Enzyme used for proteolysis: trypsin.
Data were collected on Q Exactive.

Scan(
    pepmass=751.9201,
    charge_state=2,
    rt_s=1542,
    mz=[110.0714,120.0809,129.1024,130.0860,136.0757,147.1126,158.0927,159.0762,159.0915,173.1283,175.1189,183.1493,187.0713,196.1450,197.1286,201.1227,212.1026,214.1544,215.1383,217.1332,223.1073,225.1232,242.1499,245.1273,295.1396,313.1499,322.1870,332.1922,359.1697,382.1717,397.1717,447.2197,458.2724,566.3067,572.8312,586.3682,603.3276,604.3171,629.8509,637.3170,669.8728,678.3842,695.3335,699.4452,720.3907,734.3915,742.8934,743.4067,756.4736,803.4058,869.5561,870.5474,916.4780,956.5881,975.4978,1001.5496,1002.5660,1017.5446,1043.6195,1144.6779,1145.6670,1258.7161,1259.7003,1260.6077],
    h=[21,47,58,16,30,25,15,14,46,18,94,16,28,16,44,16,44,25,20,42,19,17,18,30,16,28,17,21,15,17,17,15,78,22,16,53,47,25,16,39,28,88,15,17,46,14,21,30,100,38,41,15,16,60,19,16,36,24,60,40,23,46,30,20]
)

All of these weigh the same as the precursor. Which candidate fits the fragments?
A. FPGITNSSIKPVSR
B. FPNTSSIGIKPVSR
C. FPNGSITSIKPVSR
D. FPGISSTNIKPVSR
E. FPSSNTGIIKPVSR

B

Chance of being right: 0.99
Identified fragments: 120.0809: immonium F, 158.0927: y1-17, 173.1283: SI-28 internal, 175.1189: y1, 197.1286: PV internal, 201.1227: SI internal, 212.1026: PN internal, 217.1332: a2, 245.1273: b2, 295.1396: PNT-18 internal, 313.1499: PNT internal, 359.1697: b3, 458.2724: y4, 572.8312: y11^2+, 586.3682: y5, 629.8509: y12^2+, 669.8728: y13-17^2+, 678.3842: y13^2+, 699.4452: y6, 743.4067: precursor-17^2+, 756.4736: y7, 869.5561: y8, 956.5881: y9, 1043.6195: y10, 1144.6779: y11, 1258.7161: y12